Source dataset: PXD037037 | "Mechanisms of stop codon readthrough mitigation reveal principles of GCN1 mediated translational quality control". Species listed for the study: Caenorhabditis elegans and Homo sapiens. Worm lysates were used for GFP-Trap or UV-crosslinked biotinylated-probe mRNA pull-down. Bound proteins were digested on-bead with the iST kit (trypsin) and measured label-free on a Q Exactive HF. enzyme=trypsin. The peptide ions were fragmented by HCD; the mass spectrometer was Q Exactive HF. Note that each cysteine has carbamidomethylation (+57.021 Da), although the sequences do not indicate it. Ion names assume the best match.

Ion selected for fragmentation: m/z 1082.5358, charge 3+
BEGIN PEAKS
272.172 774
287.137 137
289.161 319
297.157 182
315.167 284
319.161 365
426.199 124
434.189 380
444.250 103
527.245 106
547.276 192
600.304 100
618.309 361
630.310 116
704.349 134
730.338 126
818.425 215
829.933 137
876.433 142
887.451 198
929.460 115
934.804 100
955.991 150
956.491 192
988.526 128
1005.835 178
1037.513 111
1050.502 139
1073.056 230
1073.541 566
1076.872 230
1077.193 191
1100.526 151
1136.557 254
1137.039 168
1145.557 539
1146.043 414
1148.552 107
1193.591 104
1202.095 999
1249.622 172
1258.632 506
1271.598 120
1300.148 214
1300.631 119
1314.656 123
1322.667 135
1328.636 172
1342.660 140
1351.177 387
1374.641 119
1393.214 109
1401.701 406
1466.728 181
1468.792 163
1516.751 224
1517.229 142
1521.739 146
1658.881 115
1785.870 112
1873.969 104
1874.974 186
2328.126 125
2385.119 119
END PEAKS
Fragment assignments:
mz,ion
319.16,y3 +DGK
434.19,y4 +D
547.28,y5 +I
618.31,y6 +A
818.43,y8 +SI
988.53,y10 +AV
1658.88,y16
829.93,y16++
887.45,y17++ +D
955.99,y18++ +H
1037.51,y19++ +Y
1145.56,y21++ +ES
1202.10,y22++ +I
1258.63,y23++ +I
1322.67,y24++ +Q
1351.18,y25++ +G
1401.70,y26++ +T
1516.75,y28++ +TE
315.17,b3 +VNT
730.34,b7
956.49,b9 +II
1314.66,b24++
1521.74,b28++
600.30,y6-H2O
1136.56,y21-H2O++
1137.04,y21-NH3++
1193.59,y22-NH3++
1249.62,y23-H2O++
1342.66,y25-NH3++
297.16,b3-H2O
426.20,b4-H2O
527.25,b5-H2O
1076.87,p-NH3+++
287.14,int TGQ
Likeliest peptide: VNTETGQIIESYHDQTGRVEAVSIAIDDGK
Assignment confidence: 99%
PTMs: none; Calculated monoisotopic mass: 3244.5848 Da; Precursor mass error: +0.2 ppm; Share of listed intensity explained: 59%; Backbone bonds with an ion: 19 of 29; Protein match: Strictosidine synthase conserved region domain-containing protein (CELE_T12G3.4, Q22437); Residues: 400-429; Protein's organism: Caenorhabditis elegans; Order taken from the database: V1-N2, E10-S11, Q15-E20, A21-V22, S23-I24, G29-K30